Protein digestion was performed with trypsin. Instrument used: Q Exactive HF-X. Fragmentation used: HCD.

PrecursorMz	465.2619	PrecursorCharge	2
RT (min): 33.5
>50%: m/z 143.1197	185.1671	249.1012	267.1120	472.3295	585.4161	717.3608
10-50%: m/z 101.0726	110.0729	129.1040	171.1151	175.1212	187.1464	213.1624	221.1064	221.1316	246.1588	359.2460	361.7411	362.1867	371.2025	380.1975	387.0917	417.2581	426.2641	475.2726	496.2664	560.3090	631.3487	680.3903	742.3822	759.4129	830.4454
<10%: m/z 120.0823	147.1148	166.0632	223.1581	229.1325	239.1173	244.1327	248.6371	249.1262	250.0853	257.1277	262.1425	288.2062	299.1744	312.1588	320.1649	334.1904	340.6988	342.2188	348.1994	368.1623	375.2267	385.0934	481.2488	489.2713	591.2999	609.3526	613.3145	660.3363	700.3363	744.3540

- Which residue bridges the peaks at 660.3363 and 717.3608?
  The match is glycine (G): gap 57.0245, residue mass 57.0215.

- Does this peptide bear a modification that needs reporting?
  None.

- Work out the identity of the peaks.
  - 175.1212: y1+
- 185.1671: a2+
- 213.1624: b2+
- 288.2062: y2+
- 660.3363: y5+
- 700.3363: y6-NH3+
- 717.3608: y6+
- 830.4454: y7+

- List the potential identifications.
  VLGNEEIR
Match probability: 98%
Likely co-fragmented peptide: TFALHSPR/2 at m/z 464.76, with b2+ 249.1262, b3+ 320.1649, y4+ 496.2664, y5+ 609.3526, y6+ 680.3903